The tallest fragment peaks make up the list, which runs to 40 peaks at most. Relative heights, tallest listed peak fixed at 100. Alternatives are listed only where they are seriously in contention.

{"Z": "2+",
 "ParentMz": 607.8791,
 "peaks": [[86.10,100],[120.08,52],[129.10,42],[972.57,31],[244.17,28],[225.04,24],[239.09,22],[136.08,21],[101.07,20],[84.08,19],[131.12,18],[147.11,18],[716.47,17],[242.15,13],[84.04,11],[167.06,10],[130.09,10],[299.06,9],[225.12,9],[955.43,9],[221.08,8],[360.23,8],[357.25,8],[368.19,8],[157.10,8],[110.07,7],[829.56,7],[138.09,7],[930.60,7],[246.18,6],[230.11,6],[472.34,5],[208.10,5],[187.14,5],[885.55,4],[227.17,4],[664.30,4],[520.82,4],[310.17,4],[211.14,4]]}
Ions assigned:
y1	147.11
y2	244.17
y3	357.25
y6	716.47
y7	829.56
y8	930.60
b2	157.10
y1-NH3	130.09
y9-H2O++	520.82
b4-H2O	368.19
a2	129.10
int LP	211.14
int LL	227.17
int QT	230.11
int IFV	360.23
immonium Q-NH3	84.04
immonium K-NH3	84.08
immonium L/I	86.10
immonium Q	101.07
immonium F	120.08
Peptide: GVQTIFVLLPK
Probability: 99%
Mods: none
Molecular formula: C59H99N13O14
Monoisotopic mass: 1213.7434 Da
Precursor mass error: +0.2 ppm
Cleavages seen: 7 of 10
Organism: Flavobacterium johnsoniae
Observed mass: 1213.744 Da
Residues the ladder does not order: G1-V2, F6-L8

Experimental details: Biological source: Flavobacterium johnsoniae. Recorded for this sample: strain: CJ1827 (streptomycin-resistant derivative of ATCC 17061); material: cell lysate; medium: Casitone Yeast Extract (CYE); extract: anti-GFP co-immunoprecipitation after DSSO cross-linking. The protein sample was treated with trypsin for digestion. Instrument = Q Exactive Plus. The peak lists were processed by MaxQuant, which moves fragments of known charge to their 1+ m/z.